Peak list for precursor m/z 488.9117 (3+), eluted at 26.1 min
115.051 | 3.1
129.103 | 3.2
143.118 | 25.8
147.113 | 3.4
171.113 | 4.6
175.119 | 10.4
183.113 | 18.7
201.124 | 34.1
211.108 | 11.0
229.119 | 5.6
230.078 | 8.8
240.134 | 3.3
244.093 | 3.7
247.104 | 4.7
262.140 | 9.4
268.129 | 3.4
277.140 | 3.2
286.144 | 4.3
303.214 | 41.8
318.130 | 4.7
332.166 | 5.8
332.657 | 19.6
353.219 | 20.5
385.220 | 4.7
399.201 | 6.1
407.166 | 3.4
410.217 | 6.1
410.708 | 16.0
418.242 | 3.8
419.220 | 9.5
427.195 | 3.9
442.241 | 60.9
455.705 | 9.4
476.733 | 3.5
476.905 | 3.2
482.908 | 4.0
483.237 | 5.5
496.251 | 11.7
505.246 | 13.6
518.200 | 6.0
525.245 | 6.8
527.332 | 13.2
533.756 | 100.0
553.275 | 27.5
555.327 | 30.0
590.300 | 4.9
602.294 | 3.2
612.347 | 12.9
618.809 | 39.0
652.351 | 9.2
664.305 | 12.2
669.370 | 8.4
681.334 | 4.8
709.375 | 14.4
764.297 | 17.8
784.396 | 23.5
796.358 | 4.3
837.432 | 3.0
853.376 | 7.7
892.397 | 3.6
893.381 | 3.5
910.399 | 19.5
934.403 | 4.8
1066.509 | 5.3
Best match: EVGIGGDQGPHDKGV [90%]
Modifications: none
Calculated monoisotopic mass: 1463.7005 Da
Matched intensity: 38%
Backbone bonds with an ion: 8 of 14
From protein: DNA-binding protein RFX5 (RFX5, P48382)
Order taken from the database: E1-V2, P10-V15
Peak assignments:
115.051 | 3.1 "none"
129.103 | 3.2 "none"
143.118 | 25.8 "none"
147.113 | 3.4 "none"
171.113 | 4.6 "none"
175.119 | 10.4 "none"
183.113 | 18.7 "none"
201.124 | 34.1 "a2"
211.108 | 11.0 "b2-H2O"
229.119 | 5.6 "b2"
230.078 | 8.8 "none"
240.134 | 3.3 "none"
244.093 | 3.7 "none"
247.104 | 4.7 "none"
262.140 | 9.4 "none"
268.129 | 3.4 "b3-H2O"
277.140 | 3.2 "none"
286.144 | 4.3 "b3"
303.214 | 41.8 "none"
318.130 | 4.7 "none"
332.166 | 5.8 "none"
332.657 | 19.6 "none"
353.219 | 20.5 "none"
385.220 | 4.7 "none"
399.201 | 6.1 "none"
407.166 | 3.4 "none"
410.217 | 6.1 "y8-H2O++"
410.708 | 16.0 "y8-NH3++"
418.242 | 3.8 "none"
419.220 | 9.5 "y8++"
427.195 | 3.9 "none"
442.241 | 60.9 "none"
455.705 | 9.4 "none"
476.733 | 3.5 "y9++"
476.905 | 3.2 "none"
482.908 | 4.0 "prec-H2O+++"
483.237 | 5.5 "prec-NH3+++"
496.251 | 11.7 "none"
505.246 | 13.6 "y10++"
518.200 | 6.0 "none"
525.245 | 6.8 "y11-NH3++"
527.332 | 13.2 "none"
533.756 | 100.0 "y11++"
553.275 | 27.5 "none"
555.327 | 30.0 "none"
590.300 | 4.9 "y12++"
602.294 | 3.2 "none"
612.347 | 12.9 "none"
618.809 | 39.0 "y13++"
652.351 | 9.2 "y6"
664.305 | 12.2 "none"
669.370 | 8.4 "none"
681.334 | 4.8 "none"
709.375 | 14.4 "y7"
764.297 | 17.8 "none"
784.396 | 23.5 "none"
796.358 | 4.3 "b9-NH3"
837.432 | 3.0 "y8"
853.376 | 7.7 "none"
892.397 | 3.6 "none"
893.381 | 3.5 "none"
910.399 | 19.5 "none"
934.403 | 4.8 "none"
1066.509 | 5.3 "y11"

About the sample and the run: Sample from Homo sapiens. Fragmentation method: HCD.